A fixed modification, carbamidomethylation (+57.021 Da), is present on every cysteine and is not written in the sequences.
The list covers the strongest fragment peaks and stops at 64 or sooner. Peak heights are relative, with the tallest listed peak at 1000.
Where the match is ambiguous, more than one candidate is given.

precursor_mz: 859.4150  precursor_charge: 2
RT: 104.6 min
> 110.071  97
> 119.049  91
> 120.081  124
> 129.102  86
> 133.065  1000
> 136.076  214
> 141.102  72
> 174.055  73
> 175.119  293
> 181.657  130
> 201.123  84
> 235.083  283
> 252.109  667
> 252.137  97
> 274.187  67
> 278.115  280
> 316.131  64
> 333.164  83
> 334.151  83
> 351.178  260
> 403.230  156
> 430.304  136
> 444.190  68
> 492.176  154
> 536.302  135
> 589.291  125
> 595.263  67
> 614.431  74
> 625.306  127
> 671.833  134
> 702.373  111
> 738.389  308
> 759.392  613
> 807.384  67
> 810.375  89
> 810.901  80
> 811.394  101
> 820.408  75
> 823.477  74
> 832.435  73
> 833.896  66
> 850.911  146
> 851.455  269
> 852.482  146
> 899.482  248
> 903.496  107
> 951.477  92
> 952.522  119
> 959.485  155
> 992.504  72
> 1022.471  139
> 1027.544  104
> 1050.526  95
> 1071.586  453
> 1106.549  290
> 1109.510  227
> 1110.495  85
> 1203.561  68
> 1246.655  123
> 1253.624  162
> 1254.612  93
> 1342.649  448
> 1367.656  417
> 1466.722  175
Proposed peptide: NHVNFFQELADLDR
Confidence: 99%
Other possibilities: nothing close
Formula: C76H112N22O24
Theoretical neutral mass: 1716.8220 Da
Matched intensity: 33%
Bonds covered: 9 of 13
Protein: ESX-1 secretion-associated protein EspA (espA, P9WJE1)
Position in protein: 69-82
Organism: Mycobacterium tuberculosis
Order taken from the database: N1-H2, Q7-E8, A10-D11, L12-D13
Marked peaks: imm H = 110.071, imm F = 120.081, y1 = 175.119, b2-NH3 = 235.083, b2 = 252.109, b3-H2O = 333.164, b3-NH3 = 334.151, b3 = 351.178, y3 = 403.230, y5 = 589.291, b5-NH3 = 595.263, y6 = 702.373, p-NH3++ = 850.911, y8 = 959.485, y9 = 1106.549, y10 = 1253.624, y11 = 1367.656, y12 = 1466.722

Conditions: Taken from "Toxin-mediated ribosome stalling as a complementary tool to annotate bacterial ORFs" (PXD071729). organism=Mycobacterium tuberculosis H37Rv. Enzyme: trypsin. The experiment used Orbitrap Eclipse as its mass spectrometer.